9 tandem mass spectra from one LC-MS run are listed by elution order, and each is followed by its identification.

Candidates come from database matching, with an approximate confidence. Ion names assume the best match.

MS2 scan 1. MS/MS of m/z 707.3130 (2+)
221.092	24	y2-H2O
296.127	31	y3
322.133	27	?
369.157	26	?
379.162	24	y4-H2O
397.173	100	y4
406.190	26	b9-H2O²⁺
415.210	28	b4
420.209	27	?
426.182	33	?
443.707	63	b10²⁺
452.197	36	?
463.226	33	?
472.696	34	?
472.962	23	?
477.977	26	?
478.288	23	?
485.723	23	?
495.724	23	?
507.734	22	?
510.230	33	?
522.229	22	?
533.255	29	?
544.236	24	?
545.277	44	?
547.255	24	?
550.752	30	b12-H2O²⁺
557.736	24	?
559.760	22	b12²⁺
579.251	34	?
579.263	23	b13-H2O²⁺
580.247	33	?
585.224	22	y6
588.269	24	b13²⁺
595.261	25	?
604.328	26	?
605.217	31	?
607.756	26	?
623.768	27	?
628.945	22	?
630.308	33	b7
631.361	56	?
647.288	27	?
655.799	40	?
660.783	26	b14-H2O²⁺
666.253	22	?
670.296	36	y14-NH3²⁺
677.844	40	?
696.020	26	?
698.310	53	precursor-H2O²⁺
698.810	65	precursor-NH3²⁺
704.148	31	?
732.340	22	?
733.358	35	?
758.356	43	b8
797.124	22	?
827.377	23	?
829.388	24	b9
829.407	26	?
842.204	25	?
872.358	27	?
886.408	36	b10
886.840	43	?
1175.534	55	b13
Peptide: GSNRGASQAGMTGYG
Match confidence: near certain
Formula: C55H88N20O22S; Protein match: Transgelin (Tagln, P37804); Protein positions: 180-194; Protein's organism: Mus musculus

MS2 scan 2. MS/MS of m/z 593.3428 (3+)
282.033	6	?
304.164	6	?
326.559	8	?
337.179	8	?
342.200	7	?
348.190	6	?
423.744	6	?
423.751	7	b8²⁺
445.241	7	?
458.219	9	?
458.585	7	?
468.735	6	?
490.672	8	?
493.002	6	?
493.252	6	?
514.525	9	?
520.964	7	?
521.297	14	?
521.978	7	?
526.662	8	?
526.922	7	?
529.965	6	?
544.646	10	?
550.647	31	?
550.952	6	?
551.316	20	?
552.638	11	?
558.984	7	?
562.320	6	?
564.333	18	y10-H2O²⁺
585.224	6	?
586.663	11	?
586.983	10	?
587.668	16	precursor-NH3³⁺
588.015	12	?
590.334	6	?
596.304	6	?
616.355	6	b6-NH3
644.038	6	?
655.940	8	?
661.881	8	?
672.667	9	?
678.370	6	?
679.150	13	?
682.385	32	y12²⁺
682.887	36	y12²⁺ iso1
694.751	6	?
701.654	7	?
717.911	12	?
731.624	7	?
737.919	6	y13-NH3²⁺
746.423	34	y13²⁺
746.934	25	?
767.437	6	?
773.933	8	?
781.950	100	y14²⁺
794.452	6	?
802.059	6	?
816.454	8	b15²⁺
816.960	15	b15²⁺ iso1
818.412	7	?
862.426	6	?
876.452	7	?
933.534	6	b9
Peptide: SKAKFAGRSFRNPLAK
Match confidence: very likely
Formula: C80H132N26O20; Protein match: Alpha-enolase (Eno1, P17182); Protein positions: 419-434; Protein's organism: Mus musculus

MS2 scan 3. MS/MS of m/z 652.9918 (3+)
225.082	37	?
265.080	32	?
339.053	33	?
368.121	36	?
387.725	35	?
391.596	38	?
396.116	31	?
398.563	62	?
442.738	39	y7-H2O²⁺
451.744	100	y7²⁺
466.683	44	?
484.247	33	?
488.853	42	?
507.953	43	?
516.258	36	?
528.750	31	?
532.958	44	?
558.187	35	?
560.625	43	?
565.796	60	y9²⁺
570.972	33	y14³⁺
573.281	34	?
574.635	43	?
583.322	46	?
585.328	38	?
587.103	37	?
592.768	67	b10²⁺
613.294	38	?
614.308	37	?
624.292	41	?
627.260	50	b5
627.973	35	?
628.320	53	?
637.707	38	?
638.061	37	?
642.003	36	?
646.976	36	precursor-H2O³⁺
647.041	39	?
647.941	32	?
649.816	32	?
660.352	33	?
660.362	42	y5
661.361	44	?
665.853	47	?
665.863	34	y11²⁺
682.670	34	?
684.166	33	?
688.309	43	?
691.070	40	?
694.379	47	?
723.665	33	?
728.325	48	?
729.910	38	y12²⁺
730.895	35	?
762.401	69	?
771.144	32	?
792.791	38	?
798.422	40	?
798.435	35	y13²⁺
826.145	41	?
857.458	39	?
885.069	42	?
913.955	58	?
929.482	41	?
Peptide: MDDHKLSLDELHRKYG
Match confidence: very likely
Formula: C84H133N25O27S; Protein match: Sodium/potassium-transporting ATPase subunit alpha-1 (Atp1a1, Q8VDN2); Protein positions: 41-56; Protein's organism: Mus musculus

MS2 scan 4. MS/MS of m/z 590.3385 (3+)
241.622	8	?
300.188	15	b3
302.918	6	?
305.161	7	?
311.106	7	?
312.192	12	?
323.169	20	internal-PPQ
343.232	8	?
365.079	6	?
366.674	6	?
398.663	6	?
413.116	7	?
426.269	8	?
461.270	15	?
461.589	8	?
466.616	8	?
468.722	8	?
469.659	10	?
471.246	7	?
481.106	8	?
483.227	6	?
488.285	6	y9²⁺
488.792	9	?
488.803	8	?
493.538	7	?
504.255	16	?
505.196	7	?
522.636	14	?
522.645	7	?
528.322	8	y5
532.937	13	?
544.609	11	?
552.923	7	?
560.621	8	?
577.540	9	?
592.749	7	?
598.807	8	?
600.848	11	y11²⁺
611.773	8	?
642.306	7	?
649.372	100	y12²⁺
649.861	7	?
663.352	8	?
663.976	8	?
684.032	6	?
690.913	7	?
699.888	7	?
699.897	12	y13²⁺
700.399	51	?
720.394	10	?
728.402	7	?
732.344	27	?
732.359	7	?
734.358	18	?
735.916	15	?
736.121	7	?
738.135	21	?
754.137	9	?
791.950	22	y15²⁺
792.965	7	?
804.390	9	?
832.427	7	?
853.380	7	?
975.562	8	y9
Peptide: SVLATPPQPPPRNGPLK
Match confidence: very likely
Formula: C80H133N23O22; Protein match: Disabled homolog 2 (Dab2, P98078); Protein positions: 612-628; Protein's organism: Mus musculus

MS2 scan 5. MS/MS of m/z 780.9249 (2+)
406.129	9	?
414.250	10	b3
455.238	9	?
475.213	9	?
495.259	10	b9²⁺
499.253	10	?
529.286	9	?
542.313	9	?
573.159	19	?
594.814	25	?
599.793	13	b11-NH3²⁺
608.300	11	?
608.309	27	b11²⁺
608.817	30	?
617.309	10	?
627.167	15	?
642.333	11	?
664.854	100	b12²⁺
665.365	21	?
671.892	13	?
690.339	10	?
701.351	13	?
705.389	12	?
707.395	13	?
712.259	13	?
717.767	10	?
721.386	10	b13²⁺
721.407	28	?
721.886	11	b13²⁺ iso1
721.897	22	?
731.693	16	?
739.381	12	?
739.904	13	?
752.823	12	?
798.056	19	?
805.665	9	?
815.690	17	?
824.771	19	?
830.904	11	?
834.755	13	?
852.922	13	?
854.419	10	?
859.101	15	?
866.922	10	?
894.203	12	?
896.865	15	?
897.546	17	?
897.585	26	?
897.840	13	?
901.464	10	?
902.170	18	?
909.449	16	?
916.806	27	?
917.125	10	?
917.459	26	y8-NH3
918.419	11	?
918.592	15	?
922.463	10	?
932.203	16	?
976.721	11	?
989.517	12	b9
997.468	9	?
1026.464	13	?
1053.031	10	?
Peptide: KERAAATFNPELIT
Match confidence: very likely
Formula: C69H113N19O22

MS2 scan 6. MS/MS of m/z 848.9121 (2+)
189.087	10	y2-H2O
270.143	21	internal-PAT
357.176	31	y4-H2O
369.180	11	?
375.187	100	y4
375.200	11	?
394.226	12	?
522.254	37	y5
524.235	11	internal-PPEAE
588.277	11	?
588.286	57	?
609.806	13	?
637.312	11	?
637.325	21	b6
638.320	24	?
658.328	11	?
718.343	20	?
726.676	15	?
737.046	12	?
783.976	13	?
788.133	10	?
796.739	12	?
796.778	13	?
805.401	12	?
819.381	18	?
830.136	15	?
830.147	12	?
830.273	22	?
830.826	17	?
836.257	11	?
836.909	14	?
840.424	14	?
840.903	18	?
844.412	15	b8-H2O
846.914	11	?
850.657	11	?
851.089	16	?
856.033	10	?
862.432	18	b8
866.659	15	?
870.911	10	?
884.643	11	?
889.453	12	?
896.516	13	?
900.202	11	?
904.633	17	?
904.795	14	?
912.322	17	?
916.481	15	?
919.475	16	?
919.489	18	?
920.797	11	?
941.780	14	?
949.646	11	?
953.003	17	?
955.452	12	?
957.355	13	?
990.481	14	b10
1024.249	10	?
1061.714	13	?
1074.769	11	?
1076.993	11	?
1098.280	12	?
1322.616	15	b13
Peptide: LPPEAEPQGANAFPATS
Match confidence: very likely
Formula: C75H113N19O26; Protein match: IgG receptor FcRn large subunit p51 (Fcgrt, Q61559); Protein positions: 349-365; Protein's organism: Mus musculus

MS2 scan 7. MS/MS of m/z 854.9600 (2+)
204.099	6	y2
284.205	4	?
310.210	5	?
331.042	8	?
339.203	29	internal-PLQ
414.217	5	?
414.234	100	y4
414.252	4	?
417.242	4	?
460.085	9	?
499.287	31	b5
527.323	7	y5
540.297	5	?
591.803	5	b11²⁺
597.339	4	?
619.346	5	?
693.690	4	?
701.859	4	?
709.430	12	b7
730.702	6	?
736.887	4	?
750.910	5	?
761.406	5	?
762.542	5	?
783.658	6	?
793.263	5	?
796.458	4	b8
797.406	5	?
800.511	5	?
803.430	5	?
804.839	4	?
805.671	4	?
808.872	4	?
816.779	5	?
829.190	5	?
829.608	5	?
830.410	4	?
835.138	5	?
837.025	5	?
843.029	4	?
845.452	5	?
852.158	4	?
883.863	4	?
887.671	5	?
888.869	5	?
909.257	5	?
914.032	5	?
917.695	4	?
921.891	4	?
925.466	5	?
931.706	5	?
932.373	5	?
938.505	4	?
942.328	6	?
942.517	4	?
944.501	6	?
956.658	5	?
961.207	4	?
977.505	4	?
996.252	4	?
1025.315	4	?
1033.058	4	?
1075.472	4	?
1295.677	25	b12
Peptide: AGEKIPLSQEEIPLQG
Match confidence: very likely
Formula: C75H125N19O26; Protein match: Methylcrotonoyl-CoA carboxylase subunit alpha, mitochondrial (Mccc1, Q99MR8); Protein positions: 360-375; Protein's organism: Mus musculus

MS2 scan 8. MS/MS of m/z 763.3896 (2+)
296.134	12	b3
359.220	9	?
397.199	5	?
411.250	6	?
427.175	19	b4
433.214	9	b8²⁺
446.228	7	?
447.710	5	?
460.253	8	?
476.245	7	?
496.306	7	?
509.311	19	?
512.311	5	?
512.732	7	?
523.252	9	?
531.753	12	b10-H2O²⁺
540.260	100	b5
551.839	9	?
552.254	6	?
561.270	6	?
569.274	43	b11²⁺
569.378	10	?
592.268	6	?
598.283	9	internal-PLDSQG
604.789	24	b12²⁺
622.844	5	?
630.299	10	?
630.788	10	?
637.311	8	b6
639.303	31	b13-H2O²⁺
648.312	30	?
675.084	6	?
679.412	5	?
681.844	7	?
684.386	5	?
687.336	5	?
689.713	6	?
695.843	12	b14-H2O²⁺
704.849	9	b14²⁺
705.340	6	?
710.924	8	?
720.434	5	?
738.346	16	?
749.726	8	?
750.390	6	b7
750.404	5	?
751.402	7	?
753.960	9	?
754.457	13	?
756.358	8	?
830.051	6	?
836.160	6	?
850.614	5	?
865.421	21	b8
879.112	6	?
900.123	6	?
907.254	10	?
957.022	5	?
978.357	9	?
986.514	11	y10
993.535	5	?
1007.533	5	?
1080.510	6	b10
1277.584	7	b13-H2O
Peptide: SAHMLPLDSQGASLV
Match confidence: near certain
Formula: C65H108N18O22S; Protein match: Protein phosphatase 1 regulatory subunit 1A (Ppp1r1a, Q9ERT9); Protein positions: 157-171; Protein's organism: Mus musculus

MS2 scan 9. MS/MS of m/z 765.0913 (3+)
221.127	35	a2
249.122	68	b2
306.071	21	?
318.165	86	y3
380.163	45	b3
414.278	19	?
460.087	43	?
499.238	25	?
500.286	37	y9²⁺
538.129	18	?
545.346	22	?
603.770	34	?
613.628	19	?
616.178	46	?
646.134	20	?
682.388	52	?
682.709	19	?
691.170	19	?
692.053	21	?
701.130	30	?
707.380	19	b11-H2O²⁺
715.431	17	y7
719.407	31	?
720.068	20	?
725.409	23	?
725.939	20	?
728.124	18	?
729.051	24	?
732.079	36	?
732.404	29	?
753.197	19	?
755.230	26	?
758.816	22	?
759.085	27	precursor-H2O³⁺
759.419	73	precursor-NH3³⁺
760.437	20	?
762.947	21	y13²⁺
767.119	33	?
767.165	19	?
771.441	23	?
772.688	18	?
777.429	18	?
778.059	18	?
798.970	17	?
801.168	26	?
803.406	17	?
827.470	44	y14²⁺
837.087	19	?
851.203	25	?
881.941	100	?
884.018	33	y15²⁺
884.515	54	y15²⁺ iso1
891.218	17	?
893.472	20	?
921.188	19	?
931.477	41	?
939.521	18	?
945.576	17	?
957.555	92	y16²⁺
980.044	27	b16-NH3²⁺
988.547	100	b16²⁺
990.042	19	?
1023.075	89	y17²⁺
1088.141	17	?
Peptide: TFMFLEQLRKHFGIKVPTT
Match confidence: very likely
Formula: C108H169N27O26S; Protein match: Mitochondrial dicarboxylate carrier (Slc25a10, Q9QZD8); Protein positions: 269-287; Protein's organism: Mus musculus

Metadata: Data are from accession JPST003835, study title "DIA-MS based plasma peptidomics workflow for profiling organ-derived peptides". Source organism: Mus musculus. Protease treatment was omitted before the peptides were measured. Instrument for these spectra: timsTOF HT.